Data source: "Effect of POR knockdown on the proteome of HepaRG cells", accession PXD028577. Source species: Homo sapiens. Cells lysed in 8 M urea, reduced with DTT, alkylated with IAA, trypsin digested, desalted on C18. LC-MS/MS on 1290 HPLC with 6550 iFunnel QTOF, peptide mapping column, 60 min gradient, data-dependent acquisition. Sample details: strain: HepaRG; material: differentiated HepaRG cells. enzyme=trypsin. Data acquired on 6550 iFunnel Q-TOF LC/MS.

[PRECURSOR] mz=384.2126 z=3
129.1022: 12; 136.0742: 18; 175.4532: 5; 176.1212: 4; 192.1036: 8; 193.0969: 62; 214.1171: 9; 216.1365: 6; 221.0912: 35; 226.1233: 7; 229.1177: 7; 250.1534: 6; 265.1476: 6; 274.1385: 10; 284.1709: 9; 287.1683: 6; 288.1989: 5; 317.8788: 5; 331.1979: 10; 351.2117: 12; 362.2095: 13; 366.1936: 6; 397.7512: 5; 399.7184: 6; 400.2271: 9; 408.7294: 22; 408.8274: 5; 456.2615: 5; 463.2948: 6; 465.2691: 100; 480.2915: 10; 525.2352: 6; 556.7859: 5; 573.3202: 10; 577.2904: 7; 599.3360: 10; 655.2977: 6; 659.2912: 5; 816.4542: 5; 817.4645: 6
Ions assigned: 331.20 [y3 +SPK], 573.32 [y5 +LE], 287.17 [y5++], 129.10 [y1-H2O], 136.07 [Y immonium]
Rank 1: KTQGYLESPK
How sure: 40%
Alternative assignments: GYLDKLEPSK via the M+1 peak (prob. 30%); anything else (prob. 30%)
Another sequence also explains some of the peaks.
Neutral mass: 1149.616 Da